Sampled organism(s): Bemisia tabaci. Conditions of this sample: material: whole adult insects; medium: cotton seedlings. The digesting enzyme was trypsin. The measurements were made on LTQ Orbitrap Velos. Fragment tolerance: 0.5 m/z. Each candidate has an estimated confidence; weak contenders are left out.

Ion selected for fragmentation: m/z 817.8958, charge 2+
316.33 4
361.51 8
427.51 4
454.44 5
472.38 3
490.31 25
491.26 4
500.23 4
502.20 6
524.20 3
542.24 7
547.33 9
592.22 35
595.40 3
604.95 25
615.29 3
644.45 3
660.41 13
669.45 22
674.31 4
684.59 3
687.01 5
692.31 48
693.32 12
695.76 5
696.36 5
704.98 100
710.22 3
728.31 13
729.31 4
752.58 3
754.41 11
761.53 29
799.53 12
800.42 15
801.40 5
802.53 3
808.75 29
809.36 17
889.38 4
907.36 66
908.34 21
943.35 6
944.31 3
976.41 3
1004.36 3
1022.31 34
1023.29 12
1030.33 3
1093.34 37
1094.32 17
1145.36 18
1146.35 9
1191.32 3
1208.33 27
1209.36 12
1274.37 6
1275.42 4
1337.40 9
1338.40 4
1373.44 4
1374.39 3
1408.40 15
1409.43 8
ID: LLAEDADSKSDEVSR
ID confidence: almost certain
Runners-up: nothing close
Mods: none
Elemental formula: C66H111N19O29
Precursor error: -1.5 ppm
Backbone bonds with an ion: 12 of 14
Neutral mass: 1633.777 Da
Residues whose order the peaks leave open: S8-K9, S14-R15
Identified fragments: 704.98 y13++; 907.36 y8; 692.31 y6; 1093.34 y10; 1022.31 y9; 808.75 p-H2O++; 761.53 y14++; 1208.33 y11; 604.95 y5 or y11++; 490.31 y4; 669.45 y12++; 908.34 y8 M+1; 1145.36 b11; 1094.32 y10 M+1; 1408.40 y13; 660.41 y12-H2O++; 728.31 b7; 1209.36 y11 M+1; 693.32 y6 M+1; 1023.29 y9 M+1; 547.33 y10++; 1337.40 y12; 1146.35 b11 M+1; 1409.43 y13 M+1; 542.24 b5; 943.35 b9; 1274.37 b12; 491.26 y4 M+1; 889.38 y8-H2O; 729.31 b7 M+1; 1275.42 b12 M+1; 1373.44 b13; 1338.40 y12 M+1; 1004.36 y9-H2O; 1030.33 b10; 710.22 b7-H2O; 944.31 b9 M+1; 1374.39 b13 M+1; 1191.32 y11-NH3; 524.20 b5-H2O